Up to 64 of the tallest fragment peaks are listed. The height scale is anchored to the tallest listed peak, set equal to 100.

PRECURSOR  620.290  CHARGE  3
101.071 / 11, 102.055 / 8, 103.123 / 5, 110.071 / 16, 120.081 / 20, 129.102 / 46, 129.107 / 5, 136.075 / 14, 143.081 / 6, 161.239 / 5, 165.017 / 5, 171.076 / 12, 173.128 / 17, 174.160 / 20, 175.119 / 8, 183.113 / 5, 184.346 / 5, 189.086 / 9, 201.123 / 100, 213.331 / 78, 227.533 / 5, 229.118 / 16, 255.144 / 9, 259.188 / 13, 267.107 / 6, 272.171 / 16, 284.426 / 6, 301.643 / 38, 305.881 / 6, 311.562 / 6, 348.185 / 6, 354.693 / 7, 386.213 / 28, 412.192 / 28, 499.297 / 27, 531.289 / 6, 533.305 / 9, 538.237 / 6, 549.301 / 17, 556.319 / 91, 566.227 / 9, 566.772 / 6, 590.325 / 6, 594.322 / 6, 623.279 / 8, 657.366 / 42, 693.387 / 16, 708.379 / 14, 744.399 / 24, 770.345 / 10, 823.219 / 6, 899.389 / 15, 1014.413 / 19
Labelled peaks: 175.119 is y1 +R | 272.171 is y2 +P | 386.213 is y3 +N | 499.297 is y4 +I | 556.319 is y5 +G | 657.366 is y6 +T | 744.399 is y7 +S | 229.118 is b2 +DL | 623.279 is b5 +QEH | 770.345 is b6 +F | 899.389 is b7 +E | 1014.413 is b8 +D | 255.144 is y2-NH3 | 201.123 is a2 | 171.076 is internal TS-H2O | 189.086 is internal TS | 267.107 is internal EH | 101.071 is Imm-Q | 102.055 is Imm-E | 110.071 is Imm-H | 120.081 is Imm-F
Peptide: DLQEHFEDTSTGINPR (prob. 0.99)
Mods: none
Matched intensity: 54%
Bond coverage: 12 of 15
Residues the ladder does not order: D1-L2, Q3-H5

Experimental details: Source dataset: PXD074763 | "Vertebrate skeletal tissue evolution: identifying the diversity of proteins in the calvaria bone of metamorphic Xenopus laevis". Source species: Xenopus laevis. Recorded for this sample: material: calvaria bone (frontoparietal); time: stage NF60 (metamorphic tadpole). Proteolytic enzyme: trypsin. The spectra were recorded on Q Exactive HF-X. Fragments with a clear isotope pattern were recalculated as singly charged ions.